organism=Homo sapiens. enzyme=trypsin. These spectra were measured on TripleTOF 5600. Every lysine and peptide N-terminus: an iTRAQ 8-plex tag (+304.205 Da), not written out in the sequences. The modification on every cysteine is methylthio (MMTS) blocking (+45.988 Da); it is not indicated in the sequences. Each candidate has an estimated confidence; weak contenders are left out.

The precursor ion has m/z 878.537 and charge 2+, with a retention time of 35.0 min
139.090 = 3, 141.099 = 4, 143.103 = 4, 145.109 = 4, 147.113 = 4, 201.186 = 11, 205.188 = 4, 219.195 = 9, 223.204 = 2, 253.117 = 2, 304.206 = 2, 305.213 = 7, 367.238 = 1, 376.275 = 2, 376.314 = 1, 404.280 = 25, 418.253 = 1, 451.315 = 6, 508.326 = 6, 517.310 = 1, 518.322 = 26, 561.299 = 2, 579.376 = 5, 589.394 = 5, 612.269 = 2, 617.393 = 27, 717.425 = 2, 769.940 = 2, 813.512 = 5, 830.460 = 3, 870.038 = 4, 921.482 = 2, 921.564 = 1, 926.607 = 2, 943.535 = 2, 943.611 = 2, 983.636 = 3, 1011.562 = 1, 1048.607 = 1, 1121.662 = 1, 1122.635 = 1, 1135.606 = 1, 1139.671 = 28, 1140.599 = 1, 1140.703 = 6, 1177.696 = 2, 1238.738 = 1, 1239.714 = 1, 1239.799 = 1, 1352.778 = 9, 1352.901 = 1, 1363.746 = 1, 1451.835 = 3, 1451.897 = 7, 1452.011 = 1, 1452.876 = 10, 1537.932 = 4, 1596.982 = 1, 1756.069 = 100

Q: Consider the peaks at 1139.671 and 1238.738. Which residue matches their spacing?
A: The residue mass of valine (V) is 99.068, which matches the gap of 99.067.

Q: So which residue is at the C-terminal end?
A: Lysine, i.e. K.

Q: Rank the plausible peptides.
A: VNVPVIGGHAGK [very strong]

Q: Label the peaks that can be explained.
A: y1 451.315; y3 579.376; y9 1139.671; y10 1238.738; y11 1352.778; b1 404.280; b2 518.322; b3 617.393; b5 813.512; b6 926.607; b7 983.636; b9 1177.696; y9-NH3 1122.635; a3 589.394; parent-NH3 2+ 870.038; parent 1756.069; cleaved tag 305.213

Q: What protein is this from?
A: Malate dehydrogenase, mitochondrial (MDH2, P40926), residues 192 to 203.